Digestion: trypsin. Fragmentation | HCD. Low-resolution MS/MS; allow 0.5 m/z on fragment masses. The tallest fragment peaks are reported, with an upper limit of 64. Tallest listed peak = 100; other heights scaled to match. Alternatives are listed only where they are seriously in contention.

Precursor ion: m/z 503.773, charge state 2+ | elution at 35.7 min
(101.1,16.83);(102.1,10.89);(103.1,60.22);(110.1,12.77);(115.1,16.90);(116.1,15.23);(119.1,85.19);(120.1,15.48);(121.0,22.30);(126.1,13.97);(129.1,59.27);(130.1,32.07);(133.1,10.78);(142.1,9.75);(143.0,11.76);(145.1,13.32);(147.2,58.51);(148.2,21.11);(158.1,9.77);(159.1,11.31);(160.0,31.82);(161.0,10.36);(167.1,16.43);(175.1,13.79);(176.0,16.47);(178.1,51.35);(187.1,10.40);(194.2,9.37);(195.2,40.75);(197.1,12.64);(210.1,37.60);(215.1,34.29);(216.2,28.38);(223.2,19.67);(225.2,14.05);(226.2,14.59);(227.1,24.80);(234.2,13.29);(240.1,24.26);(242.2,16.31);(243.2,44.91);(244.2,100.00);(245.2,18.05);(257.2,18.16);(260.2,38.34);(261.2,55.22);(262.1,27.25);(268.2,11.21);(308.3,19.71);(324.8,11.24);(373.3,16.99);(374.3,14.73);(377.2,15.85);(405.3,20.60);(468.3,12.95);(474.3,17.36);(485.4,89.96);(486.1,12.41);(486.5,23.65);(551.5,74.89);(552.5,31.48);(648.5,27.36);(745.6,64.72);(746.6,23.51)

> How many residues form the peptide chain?
9 amino acid residues.

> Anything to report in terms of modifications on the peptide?
The answer is yes: carbamidomethylation on C2.

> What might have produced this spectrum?
TC(cam)PPPPIPK
How sure: firm

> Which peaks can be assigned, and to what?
{"129.1": "y1-H2O", "147.2": "y1", "226.2": "y2-H2O", "234.2": "a2", "244.2": "y2", "262.1": "b2", "324.8": "y6(2+)", "373.3": "y7(2+)", "551.5": "y5", "552.5": "y5 M+1", "648.5": "y6", "745.6": "y7", "746.6": "y7 M+1"}

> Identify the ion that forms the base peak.
The annotation at m/z 244.2 is y2, which stands for the last 2 residues (PK), charge 1+.

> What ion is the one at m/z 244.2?
Peak m/z 244.2 -> y2: the last 2 residues (PK), charge 1+.

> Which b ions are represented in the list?
b2.

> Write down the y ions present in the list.
y1, y2, y5, y6 and y7.